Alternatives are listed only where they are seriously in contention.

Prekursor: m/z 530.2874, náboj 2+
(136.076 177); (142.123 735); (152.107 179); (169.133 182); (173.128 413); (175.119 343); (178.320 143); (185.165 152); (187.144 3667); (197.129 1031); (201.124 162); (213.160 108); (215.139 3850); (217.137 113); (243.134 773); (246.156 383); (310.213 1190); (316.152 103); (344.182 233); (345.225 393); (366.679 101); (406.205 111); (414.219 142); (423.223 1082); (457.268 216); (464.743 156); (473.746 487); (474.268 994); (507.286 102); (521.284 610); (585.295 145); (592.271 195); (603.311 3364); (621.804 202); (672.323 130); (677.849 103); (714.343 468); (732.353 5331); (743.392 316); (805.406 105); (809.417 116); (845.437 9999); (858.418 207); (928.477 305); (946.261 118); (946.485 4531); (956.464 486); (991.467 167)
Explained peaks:
845.437 → y7
732.353 → y6
946.485 → y8
215.139 → b2
187.144 → a2
603.311 → y5
310.213 → b3-H2O
423.223 → y7 2+
197.129 → b2-H2O
474.268 → y4
243.134 → int. LE
521.284 → precursor-H2O 2+
473.746 → y8 2+
714.343 → y6-H2O
345.225 → y3
246.156 → y2
175.119 → y1
928.477 → y8-H2O
344.182 → int. TLE
457.268 → b4
464.743 → y8-H2O 2+
585.295 → y5-H2O
414.219 → y7-H2O 2+
366.679 → y6 2+
Ranked matches:
1. ITLEEEVAR (0.99)
PTMs: none | Molecular formula: C45H78N12O17 | Monoisotopic mass: 1058.5608 Da | Error: -0.5 ppm | Bond coverage: 8 of 8 | Observed mass: 1058.560 Da

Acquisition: The study covers Yarrowia lipolytica and Rhodotorula toruloides. Sample conditions: strain: IFO0880; material: cells; method: label-free data-dependent acquisition, Orbitrap Fusion Lumos. Digestion enzyme: trypsin. The method of fragmentation was HCD.